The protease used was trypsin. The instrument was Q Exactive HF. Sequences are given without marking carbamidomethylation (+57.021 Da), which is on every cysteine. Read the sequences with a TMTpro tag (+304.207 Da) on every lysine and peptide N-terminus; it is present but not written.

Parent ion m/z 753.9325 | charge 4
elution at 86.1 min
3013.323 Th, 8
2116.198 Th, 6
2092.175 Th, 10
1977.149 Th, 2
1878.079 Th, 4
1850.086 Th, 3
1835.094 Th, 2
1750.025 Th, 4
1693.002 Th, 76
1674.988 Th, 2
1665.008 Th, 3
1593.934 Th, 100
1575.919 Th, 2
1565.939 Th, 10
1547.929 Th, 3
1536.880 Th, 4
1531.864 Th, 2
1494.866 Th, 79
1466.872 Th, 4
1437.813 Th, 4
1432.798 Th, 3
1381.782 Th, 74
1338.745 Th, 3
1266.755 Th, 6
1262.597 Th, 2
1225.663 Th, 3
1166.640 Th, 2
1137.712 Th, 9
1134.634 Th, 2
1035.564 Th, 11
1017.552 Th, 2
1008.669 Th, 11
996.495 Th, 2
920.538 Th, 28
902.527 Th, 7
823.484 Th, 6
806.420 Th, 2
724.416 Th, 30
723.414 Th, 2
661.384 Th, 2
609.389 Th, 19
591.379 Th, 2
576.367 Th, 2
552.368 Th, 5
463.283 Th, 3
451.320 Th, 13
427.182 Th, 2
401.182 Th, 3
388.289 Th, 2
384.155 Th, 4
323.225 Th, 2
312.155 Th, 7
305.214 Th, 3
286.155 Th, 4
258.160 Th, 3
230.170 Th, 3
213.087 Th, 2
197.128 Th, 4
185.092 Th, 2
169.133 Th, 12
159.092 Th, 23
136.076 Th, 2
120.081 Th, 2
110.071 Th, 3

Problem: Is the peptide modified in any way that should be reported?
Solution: Modifications to report: none.

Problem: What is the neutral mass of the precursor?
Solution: It comes to 3011.701 Da, via (m/z − 1.00728) × 4.

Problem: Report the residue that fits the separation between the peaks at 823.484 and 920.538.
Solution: A residue mass of 97.053, that of proline (P), matches the observed gap of 97.054.

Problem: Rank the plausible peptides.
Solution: SAIKEEDLVVWVDPVDGTK [confident]

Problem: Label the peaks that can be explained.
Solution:
b9	1593.934
b8	1494.866
b10	1693.002
b7	1381.782
y4	724.416
y6	920.538
imm W	159.092
y3	609.389
y1	451.320
internal PV-CO	169.133
b4	1008.669
y7	1035.564
a9	1565.939
b5	1137.712
y6-H2O	902.527
internal VDP	312.155
y5	823.484
b6	1266.755
y2	552.368
internal VW	286.155
internal PV	197.128
a8	1466.872
a10	1665.008
internal VW-CO	258.160
internal WVD	401.182
b2	463.283
cleaved tag	305.214
y7-H2O	1017.552
y3-H2O	591.379
internal DP	213.087
b10-H2O	1674.988
b3	576.367
internal DPVD	427.182
internal KEED	806.420
b9-H2O	1575.919
y8	1134.634
internal DP-CO	185.092

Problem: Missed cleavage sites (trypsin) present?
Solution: 1 altogether: after K4.